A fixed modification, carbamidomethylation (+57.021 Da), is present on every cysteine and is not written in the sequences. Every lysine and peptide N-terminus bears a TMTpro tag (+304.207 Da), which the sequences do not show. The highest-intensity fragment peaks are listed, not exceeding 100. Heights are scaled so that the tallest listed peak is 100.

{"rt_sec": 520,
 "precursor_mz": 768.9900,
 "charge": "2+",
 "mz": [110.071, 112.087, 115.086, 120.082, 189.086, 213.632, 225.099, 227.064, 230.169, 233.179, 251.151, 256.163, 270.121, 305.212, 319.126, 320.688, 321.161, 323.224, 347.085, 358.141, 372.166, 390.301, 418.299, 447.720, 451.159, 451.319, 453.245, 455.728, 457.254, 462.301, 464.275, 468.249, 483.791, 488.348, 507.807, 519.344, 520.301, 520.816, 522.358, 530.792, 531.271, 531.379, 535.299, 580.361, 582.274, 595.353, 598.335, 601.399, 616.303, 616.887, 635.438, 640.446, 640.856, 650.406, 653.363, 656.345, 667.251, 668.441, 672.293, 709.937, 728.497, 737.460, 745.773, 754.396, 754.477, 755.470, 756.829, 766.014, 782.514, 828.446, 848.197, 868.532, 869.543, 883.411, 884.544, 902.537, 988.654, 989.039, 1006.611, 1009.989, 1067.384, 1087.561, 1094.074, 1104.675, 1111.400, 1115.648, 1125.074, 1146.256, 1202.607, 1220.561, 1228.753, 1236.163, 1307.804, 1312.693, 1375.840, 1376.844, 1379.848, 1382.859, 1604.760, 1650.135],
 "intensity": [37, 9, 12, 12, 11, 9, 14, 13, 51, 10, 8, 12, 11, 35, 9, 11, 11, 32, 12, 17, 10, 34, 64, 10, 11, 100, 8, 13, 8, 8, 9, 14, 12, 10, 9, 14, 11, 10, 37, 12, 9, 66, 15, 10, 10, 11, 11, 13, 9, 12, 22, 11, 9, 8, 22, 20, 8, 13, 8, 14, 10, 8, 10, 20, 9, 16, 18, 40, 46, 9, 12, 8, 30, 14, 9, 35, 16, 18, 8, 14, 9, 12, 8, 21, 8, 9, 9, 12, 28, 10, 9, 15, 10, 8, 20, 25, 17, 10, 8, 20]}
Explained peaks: y(1) +K at 451.319, y(2) +A at 522.358, y(3) +L at 635.438, y(4) +F at 782.514, y(5) +S at 869.543, y(6) +H at 1006.611, b(1) +L at 418.299, b(2) +L at 531.379, b(3) +H at 668.441, b(4) +S at 755.470, b(5) +F at 902.537, b(4)-H2O at 737.460, b(5)-H2O at 884.544, a(1) at 390.301, a(3) at 640.446, int(HSF) at 372.166, imm(H) at 110.071, imm(F) at 120.082, whole tag at 305.212
ID: LLHSFLAK
Match confidence: confident, 99%
Runners-up: nothing close
Mods: only the fixed ones; Calculated monoisotopic mass: 1535.9685 Da; Intensity explained: 36%; Cleavages seen: 7 of 7; Protein: Acyl-coenzyme A thioesterase 9, mitochondrial (ACOT9, Q9Y305); Location: 66-73; Neutral mass: 1535.965 Da; Residues the ladder does not order: none

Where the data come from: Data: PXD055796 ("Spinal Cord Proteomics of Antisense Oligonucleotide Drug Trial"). Taxonomy: Homo sapiens. Experimental condition: run type: fraction series; material: spinal cord tissue; extract: high-pH reversed-phase peptide fraction; fraction: 56. Proteins were subjected to digestion with trypsin. Instrument: Orbitrap Astral; fragmentation: HCD.